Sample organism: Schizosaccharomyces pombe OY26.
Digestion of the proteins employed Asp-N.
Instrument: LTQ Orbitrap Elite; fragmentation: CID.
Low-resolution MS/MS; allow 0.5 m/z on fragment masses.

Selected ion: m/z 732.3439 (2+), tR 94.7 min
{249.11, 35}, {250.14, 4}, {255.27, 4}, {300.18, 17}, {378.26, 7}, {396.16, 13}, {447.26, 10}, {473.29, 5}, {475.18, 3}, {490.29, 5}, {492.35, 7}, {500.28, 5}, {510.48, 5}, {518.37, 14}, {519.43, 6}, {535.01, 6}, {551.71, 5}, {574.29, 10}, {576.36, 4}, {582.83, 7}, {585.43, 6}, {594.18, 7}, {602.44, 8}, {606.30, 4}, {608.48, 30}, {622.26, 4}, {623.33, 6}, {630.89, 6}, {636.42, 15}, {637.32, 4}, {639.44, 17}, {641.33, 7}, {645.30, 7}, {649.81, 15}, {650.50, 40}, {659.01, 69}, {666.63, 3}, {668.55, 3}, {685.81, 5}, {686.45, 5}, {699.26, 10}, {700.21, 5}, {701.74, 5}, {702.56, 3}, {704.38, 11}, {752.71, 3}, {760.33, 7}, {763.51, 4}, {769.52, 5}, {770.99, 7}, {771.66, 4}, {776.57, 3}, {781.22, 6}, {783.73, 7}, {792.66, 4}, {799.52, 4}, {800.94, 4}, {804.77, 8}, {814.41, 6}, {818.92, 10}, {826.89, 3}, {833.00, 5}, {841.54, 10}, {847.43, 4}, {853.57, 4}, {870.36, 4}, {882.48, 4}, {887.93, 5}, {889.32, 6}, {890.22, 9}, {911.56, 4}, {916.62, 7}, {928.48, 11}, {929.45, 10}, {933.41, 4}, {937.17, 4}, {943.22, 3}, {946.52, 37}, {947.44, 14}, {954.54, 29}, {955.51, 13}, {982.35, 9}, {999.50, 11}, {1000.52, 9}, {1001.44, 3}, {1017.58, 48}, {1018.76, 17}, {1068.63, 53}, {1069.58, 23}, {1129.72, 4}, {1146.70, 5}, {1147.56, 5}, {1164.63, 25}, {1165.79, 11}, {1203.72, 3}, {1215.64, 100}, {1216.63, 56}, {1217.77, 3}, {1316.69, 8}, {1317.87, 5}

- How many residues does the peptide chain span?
  The peptide has 13 residues.

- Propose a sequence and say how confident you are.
  DALFAGEHINFTE (confidence 99%)

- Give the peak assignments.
  1215.64 is b_11; 659.01 is b_12^2; 1216.63 is b_11 isotope; 1068.63 is b_10; 1017.58 is y_9; 946.52 is y_8; 249.11 is y_2; 608.48 is b_11^2; 954.54 is b_9; 1164.63 is y_10; 1069.58 is b_10 isotope; 300.18 is b_3; 1018.76 is y_9 isotope; 639.44 is y_11^2; 947.44 is y_8 isotope; 518.37 is b_5; 396.16 is y_3; 955.51 is b_9 isotope; 704.38 is b_7; 999.50 is y_9-H2O; 928.48 is y_8-H2O; 1165.79 is y_10 isotope; 447.26 is b_4; 841.54 is b_8; 1316.69 is b_12; 760.33 is y_6; 492.35 is y_4-H2O; 378.26 is y_3-H2O; 582.83 is y_10^2; 623.33 is y_5; 519.43 is b_5 isotope; 686.45 is b_7-H2O; 500.28 is b_5-H2O; 490.29 is a_5; 1317.87 is b_12 isotope; 606.30 is y_5-NH3

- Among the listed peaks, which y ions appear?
  y2, y3, y5, y6, y8, y9, y10 and y11.

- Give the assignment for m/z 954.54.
  The annotation at m/z 954.54 is b_9, which stands for the first 9 residues (DALFAGEHI), charge 1+.

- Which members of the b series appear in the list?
  b3, b4, b5, b7, b8, b9, b10, b11 and b12.